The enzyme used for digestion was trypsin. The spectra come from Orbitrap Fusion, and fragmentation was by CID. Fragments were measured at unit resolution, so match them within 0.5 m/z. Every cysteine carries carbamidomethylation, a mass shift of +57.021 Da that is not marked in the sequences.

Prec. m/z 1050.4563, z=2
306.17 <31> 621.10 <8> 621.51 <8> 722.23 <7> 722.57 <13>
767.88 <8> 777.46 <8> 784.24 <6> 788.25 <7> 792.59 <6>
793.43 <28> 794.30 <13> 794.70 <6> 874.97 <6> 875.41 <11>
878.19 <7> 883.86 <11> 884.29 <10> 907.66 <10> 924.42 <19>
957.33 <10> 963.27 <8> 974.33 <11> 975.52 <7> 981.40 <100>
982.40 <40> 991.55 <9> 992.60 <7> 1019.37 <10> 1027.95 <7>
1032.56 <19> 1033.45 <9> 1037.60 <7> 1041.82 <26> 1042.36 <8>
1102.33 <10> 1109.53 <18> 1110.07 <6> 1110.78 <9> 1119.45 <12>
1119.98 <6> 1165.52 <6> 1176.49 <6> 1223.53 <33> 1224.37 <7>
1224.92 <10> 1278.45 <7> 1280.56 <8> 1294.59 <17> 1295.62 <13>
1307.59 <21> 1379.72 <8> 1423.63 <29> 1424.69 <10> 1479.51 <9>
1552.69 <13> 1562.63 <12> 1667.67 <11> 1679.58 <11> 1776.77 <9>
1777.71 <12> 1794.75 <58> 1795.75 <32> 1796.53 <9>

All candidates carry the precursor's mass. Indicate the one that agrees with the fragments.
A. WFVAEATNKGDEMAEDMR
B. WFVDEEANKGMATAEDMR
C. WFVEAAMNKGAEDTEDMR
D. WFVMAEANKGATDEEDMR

B: WFVDEEANKGMATAEDMR. For the b and y ions, the match counts are 10 for A, 22 for B, 7 for C and 8 for D.

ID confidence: very high, 99%
Ions assigned:
306.17 → y_2+ or a_2+
722.23 → y_6+
767.88 → y_14-H2O++
788.25 → b_6-H2O+
793.43 → y_7+
794.30 → y_7+ 13C
874.97 → y_16-H2O++
883.86 → y_16++
924.42 → y_8+
957.33 → y_17++
974.33 → b_8-NH3+
975.52 → b_8-NH3+ 13C
981.40 → y_9+
982.40 → y_9+ 13C
991.55 → b_8+
992.60 → b_8+ 13C
1109.53 → y_10+
1119.45 → b_9+
1176.49 → b_10+
1223.53 → y_11+
1224.37 → y_11+ 13C
1294.59 → y_12+
1295.62 → y_12+ 13C
1307.59 → b_11+
1423.63 → y_13+
1424.69 → y_13+ 13C
1552.69 → y_14+
1667.67 → y_15+
1776.77 → b_16-H2O+
1777.71 → b_16-NH3+
1794.75 → b_16+
1795.75 → b_16+ 13C